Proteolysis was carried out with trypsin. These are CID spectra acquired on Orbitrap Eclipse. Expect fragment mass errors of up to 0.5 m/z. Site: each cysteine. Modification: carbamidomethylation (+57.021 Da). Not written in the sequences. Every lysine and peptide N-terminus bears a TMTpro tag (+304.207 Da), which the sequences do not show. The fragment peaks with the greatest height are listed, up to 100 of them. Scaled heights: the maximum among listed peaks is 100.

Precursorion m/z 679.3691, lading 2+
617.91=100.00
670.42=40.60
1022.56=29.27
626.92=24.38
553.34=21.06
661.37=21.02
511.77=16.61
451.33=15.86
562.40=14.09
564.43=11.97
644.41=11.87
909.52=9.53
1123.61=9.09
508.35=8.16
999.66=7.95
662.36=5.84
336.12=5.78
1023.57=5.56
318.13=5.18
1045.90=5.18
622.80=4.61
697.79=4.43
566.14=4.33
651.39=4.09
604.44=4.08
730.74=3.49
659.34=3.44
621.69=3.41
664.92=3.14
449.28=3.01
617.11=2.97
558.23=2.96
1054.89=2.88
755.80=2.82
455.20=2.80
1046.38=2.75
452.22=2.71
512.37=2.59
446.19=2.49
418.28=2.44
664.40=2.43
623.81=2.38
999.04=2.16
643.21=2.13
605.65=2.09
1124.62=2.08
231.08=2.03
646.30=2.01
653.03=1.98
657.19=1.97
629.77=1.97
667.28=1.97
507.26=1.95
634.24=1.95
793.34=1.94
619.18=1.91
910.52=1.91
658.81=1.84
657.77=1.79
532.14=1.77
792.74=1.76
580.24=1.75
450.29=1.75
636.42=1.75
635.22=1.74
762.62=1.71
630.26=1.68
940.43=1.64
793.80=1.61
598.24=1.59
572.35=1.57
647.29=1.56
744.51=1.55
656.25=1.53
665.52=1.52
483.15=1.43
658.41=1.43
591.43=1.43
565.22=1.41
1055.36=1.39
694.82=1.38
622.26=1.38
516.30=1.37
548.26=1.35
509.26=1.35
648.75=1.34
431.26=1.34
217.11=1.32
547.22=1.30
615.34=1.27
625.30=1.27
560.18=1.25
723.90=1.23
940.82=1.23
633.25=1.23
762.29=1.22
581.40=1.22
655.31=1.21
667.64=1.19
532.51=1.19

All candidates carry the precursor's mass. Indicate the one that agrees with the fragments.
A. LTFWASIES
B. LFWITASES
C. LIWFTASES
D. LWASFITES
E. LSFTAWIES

D. For the b and y ions, the match counts are 3 for A, 5 for B, 3 for C, 9 for D and 4 for E.

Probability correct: 0.99
Labelled peaks: 318.13 y3-H2O, 336.12 y3, 418.28 b1, 449.28 y4, 604.44 b2, 670.42 precursor-H2O++, 909.52 b5, 910.52 b5 isotope, 1022.56 b6, 1023.57 b6 isotope, 1123.61 b7, 1124.62 b7 isotope